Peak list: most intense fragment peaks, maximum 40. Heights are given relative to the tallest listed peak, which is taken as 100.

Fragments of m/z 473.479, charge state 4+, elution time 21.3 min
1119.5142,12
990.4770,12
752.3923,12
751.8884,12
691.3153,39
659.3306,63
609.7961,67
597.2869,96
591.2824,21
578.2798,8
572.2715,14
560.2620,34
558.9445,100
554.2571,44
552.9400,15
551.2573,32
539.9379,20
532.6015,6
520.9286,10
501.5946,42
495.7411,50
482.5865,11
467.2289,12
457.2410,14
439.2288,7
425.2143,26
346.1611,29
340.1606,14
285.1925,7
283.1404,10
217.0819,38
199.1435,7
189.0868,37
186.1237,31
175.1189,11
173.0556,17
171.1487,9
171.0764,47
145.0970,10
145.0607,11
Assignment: TDGDGKVVEGK[GG]HESYR
Confidence in the match: 99%
PTMs: a diglycine remnant of ubiquitin on K11
Elemental formula: C78H123N25O30
Intensity explained: 83%
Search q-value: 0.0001
Protein: Cytohesin-4 (Cyth4, Q80YW0)
Protein's organism: Mus musculus
Observed mass: 1889.887 Da
Fragment assignments:
145.0607 → int DG-28
171.1487 → int VV-28
173.0556 → int DG
175.1189 → y1
186.1237 → int GK
189.0868 → a2
199.1435 → int VV
217.0819 → b2
285.1925 → int GKV
346.1611 → y5(2+)
425.2143 → y3
467.2289 → y6(2+)
482.5865 → y11(3+)
495.7411 → y7(2+)
501.5946 → y12(3+)
539.9379 → y13(3+)
551.2573 → y8-18(2+)
554.2571 → y4
558.9445 → y14(3+)
560.2620 → y8(2+)
597.2869 → y15(3+)
609.7961 → y9(2+)
659.3306 → y10(2+)
691.3153 → y5
751.8884 → y12(2+)
752.3923 → y12(2+)+i
990.4770 → y7
1119.5142 → y8

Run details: The sample derives from Mus musculus. The sample: material: macrophages; treatment: lipopolysaccharide; extract: K-ε-GG ubiquitin remnant peptide enrichment. The sample was digested using trypsin. Spectra from Q Exactive, fragmentation method HCD.